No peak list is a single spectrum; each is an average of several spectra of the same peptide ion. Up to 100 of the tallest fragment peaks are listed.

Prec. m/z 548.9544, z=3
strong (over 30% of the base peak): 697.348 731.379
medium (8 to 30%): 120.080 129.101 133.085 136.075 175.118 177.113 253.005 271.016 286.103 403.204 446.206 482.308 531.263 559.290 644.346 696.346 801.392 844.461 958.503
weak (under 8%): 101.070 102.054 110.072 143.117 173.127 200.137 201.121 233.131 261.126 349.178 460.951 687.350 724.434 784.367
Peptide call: M(+15.99)LANLQNISLQNNR
Confidence: 99%
Modifications: oxidation on M1; Chemical formula: C67H117N23O23S; Matched intensity: 56%; Backbone bonds with an ion: 10 of 13; Stretches of unproven order: M1-L2, A3-N4
Matched peaks: y1 = 175.118 | y3 = 403.204 | y4 = 531.263 | y5 = 644.346 | y6 = 731.379 | y7 = 844.461 | y8 = 958.503 | b2 = 261.126 | b4 = 446.206 | b5 = 559.290 | b6 = 687.350 | b7 = 801.392 | b7-17 = 784.367 | a2 = 233.131 | IS-28 internal = 173.127 | IS internal = 201.121 | imm(Q) = 101.070

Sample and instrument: This sample is of Homo sapiens origin. The fragments were produced by HCD.